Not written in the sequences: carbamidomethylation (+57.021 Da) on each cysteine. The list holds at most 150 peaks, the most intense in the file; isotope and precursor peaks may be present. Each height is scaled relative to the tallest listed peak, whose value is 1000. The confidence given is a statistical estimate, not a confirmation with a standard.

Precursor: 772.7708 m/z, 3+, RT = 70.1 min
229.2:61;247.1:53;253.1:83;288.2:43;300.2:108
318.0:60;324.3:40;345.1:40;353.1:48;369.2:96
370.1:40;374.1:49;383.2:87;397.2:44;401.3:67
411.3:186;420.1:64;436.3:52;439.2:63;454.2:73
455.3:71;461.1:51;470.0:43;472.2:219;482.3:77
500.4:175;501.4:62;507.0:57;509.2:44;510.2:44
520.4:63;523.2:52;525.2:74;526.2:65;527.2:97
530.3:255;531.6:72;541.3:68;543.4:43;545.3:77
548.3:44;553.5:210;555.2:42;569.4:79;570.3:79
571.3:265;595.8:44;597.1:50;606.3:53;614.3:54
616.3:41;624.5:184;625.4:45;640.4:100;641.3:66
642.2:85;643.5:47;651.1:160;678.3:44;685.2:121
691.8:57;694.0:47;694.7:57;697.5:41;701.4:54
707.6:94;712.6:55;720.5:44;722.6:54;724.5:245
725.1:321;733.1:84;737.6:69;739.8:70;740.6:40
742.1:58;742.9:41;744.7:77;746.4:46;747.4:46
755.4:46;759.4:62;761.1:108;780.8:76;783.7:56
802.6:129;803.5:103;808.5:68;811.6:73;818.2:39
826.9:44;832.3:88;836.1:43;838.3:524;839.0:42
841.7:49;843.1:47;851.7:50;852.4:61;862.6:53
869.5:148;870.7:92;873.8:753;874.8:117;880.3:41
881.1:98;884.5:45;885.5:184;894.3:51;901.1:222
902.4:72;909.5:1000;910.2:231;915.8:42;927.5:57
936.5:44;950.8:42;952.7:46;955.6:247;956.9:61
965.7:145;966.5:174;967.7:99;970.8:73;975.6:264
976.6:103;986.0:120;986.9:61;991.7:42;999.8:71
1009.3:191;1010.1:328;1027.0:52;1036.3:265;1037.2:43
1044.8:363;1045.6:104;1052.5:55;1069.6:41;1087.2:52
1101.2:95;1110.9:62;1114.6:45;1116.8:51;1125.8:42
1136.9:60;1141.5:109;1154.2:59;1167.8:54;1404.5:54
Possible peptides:
#1 VEASLAANIPLLSQAVVLGEGHK (confidence 0.99)
PTMs: none
Explained intensity: 33%
Backbone bonds with an ion: 11 of 22
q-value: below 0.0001
Precursor neutral mass: 2315.291 Da
Assignments:
  300.2 b3
  369.2 b4-H2O
  472.2 a5
  482.3 b5-H2O
  500.4 b5
  501.4 b5 iso1
  509.2 y5-H2O
  527.2 y5
  571.3 b6
  640.4 y6
  642.2 b7
  724.5 y14²⁺
  838.3 y16²⁺ or y8
  852.4 b9-NH3
  869.5 b9
  873.8 y17²⁺
  909.5 y9
  965.7 y19²⁺
  966.5 b10
  967.7 b10 iso1
  1009.3 y20²⁺
  1044.8 y21²⁺

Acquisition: Sample organism: Cutibacterium granulosum DSM 20700. Protein digestion was performed with trypsin. The measurements used Orbitrap Fusion Lumos as the mass spectrometer and CID for fragmentation. Fragments were measured at unit resolution, so match them within 0.5 m/z.